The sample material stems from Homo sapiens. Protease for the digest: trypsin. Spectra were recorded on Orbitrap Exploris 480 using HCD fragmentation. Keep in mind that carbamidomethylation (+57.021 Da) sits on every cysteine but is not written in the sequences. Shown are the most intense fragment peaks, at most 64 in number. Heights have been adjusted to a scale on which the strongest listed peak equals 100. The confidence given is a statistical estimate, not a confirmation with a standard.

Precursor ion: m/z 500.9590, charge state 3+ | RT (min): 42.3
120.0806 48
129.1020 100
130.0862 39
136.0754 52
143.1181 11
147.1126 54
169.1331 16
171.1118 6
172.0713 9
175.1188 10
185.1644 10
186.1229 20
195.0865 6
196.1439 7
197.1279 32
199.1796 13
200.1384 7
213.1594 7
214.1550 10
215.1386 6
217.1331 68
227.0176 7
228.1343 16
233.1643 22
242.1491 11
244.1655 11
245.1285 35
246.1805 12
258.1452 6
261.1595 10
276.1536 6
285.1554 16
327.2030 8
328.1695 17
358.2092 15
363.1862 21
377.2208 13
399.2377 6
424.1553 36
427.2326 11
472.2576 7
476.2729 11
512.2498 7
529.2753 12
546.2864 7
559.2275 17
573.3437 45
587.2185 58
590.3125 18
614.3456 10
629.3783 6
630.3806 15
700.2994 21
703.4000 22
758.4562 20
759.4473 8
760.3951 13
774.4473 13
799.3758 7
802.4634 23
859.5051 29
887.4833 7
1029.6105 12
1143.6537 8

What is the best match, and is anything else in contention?
PFLNGLTGKPVMVK
Confidence: very strong, 99%

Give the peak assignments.
- y1+, 147.1126
- y2+, 246.1805
- y3+, 377.2208
- y5+, 573.3437
- y7+, 758.4562
- y8+, 859.5051
- y10+, 1029.6105
- y11+, 1143.6537
- b2+, 245.1285
- b3+, 358.2092
- b4+, 472.2576
- b5+, 529.2753
- y1-H2O+, 129.1020
- y1-NH3+, 130.0862
- b5-NH3+, 512.2498
- a2+, 217.1331
- LNG internal, 285.1554
- PVM internal, 328.1695
- F immonium, 120.0806

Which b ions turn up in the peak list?
b2, b3, b4 and b5.